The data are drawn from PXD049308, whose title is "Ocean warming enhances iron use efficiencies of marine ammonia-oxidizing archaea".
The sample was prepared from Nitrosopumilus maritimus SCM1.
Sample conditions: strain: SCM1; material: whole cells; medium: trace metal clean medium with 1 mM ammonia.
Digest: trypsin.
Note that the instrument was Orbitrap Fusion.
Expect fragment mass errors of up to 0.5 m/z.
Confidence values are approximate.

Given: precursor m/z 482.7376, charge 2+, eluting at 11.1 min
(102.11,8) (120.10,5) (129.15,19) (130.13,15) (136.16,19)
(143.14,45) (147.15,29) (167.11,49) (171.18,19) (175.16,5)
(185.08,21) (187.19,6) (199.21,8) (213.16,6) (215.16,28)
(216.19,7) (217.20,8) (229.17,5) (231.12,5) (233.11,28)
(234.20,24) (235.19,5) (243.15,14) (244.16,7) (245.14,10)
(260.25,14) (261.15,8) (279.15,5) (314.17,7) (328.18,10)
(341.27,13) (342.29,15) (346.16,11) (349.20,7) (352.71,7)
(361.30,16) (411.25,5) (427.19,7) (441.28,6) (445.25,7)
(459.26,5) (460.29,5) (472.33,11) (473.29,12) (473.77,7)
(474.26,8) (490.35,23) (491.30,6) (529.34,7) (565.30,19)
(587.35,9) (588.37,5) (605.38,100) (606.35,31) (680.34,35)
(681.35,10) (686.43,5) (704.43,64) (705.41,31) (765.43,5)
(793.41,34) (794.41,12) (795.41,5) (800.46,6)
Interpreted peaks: 605.38 = y5, 704.43 = y6, 606.35 = y5 M+1, 147.15 = y1, 233.11 = a2, 490.35 = y4, 129.15 = y1-H2O, 361.30 = y3, 342.29 = b3-H2O, 260.25 = y2, 243.15 = b2-H2O, 473.29 = y4-NH3, 472.33 = y4-H2O, 587.35 = y5-H2O, 261.15 = b2, 102.11 = a1, 473.77 = p-H2O^2, 352.71 = y6^2, 491.30 = y4 M+1, 800.46 = b7-H2O, 686.43 = y6-H2O
Sequence: EMVDETLK
Match confidence: 0.99
Other possibilities: -
PTMs: none
Formula: C40H69N9O16S
Calculated monoisotopic mass: 963.4583 Da
Error: +2.4 ppm
Explained intensity: 44%
Backbone bonds with an ion: 6 of 7
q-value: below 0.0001
Protein's organism: Nitrosopumilus maritimus
Precursor neutral mass: 963.461 Da